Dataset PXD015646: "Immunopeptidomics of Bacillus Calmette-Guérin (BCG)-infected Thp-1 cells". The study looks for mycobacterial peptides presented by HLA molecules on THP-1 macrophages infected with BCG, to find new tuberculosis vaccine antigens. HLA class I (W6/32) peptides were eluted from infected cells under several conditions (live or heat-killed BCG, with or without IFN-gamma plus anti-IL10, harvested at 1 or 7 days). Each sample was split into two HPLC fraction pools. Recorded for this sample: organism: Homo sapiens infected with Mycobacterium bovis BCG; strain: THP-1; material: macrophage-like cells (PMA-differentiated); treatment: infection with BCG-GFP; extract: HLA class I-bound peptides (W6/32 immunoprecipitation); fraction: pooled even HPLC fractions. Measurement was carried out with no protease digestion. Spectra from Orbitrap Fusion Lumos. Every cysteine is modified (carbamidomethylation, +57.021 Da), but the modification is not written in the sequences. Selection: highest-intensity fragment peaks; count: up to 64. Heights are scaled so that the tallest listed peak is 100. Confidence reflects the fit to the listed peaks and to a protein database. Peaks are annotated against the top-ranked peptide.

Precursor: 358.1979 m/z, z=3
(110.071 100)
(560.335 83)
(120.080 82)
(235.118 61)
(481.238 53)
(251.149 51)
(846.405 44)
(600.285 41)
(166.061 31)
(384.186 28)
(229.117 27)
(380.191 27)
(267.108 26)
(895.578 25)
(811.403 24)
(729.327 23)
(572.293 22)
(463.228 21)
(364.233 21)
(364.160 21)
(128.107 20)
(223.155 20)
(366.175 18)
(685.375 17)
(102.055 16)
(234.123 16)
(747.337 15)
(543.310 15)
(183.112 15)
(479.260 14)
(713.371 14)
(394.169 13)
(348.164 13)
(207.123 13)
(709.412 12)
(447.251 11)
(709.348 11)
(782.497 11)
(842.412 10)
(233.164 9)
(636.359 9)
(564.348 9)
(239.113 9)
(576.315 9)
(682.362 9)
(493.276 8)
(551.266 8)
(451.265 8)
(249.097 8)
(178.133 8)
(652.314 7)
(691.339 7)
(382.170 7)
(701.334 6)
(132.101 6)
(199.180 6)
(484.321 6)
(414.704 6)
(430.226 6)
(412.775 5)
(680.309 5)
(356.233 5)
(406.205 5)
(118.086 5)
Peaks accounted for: 102.055 E immonium, 110.071 H immonium, 118.086 y1, 199.180 a2, 229.117 y2-18, 364.160 int. PHE, 364.233 b3, 366.175 y3-18, 380.191 int. LHE, 384.186 y3, 414.704 y7-18^2+, 463.228 y4-18, 479.260 int. LHEV, 481.238 y4, 493.276 b4, 691.339 y6-18, 709.348 y6, 846.405 y7
First choice: LLHEVPHEV
Probability: 99%
Modified residues: none
Formula: C49H77N13O14
Explained intensity: 34%
Backbone bonds with an ion: 6 of 8
Observed mass: 1071.572 Da
Order not shown by the fragments: H7-E8